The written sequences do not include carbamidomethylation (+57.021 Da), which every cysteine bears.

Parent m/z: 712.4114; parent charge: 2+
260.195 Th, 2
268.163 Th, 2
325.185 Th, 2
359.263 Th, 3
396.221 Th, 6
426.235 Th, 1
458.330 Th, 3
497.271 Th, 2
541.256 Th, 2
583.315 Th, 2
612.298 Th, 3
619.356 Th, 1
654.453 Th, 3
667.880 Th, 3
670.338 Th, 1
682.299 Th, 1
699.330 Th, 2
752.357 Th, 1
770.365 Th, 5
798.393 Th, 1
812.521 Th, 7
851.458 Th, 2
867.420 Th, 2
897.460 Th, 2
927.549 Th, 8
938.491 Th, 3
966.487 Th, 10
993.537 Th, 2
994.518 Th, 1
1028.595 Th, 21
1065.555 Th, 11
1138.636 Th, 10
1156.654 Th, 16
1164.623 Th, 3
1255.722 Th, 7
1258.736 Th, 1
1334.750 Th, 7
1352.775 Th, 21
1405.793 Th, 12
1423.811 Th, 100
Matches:
* AAAGVVDDVAPVVLK: 85%
Mods: none; Elemental formula: C64H110N16O20; Theoretical neutral mass: 1422.8082 Da; Precursor mass error: +0.0 ppm; Share of listed intensity explained: 56%; Neutral mass: 1422.808 Da; Stretches of unproven order: A2-D8, A10-P11, L14-K15
Explained peaks:
260.195 Th, 2 <y2>
268.163 Th, 2 <internal VAP>
325.185 Th, 2 <?>
359.263 Th, 3 <y3>
396.221 Th, 6 <?>
426.235 Th, 1 <?>
458.330 Th, 3 <y4>
497.271 Th, 2 <?>
541.256 Th, 2 <?>
583.315 Th, 2 <?>
612.298 Th, 3 <?>
619.356 Th, 1 <?>
654.453 Th, 3 <?>
667.880 Th, 3 <y14-H2O(2+)>
670.338 Th, 1 <?>
682.299 Th, 1 <?>
699.330 Th, 2 <b8>
752.357 Th, 1 <?>
770.365 Th, 5 <?>
798.393 Th, 1 <b9>
812.521 Th, 7 <?>
851.458 Th, 2 <?>
867.420 Th, 2 <?>
897.460 Th, 2 <?>
927.549 Th, 8 <?>
938.491 Th, 3 <a11>
966.487 Th, 10 <b11>
993.537 Th, 2 <?>
994.518 Th, 1 <?>
1028.595 Th, 21 <?>
1065.555 Th, 11 <b12>
1138.636 Th, 10 <?>
1156.654 Th, 16 <?>
1164.623 Th, 3 <b13>
1255.722 Th, 7 <?>
1258.736 Th, 1 <?>
1334.750 Th, 7 <?>
1352.775 Th, 21 <y14>
1405.793 Th, 12 <?>
1423.811 Th, 100 <precursor>

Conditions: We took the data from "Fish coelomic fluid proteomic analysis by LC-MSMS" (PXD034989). Digestion: trypsin. What were the spectra measured on? timsTOF Pro.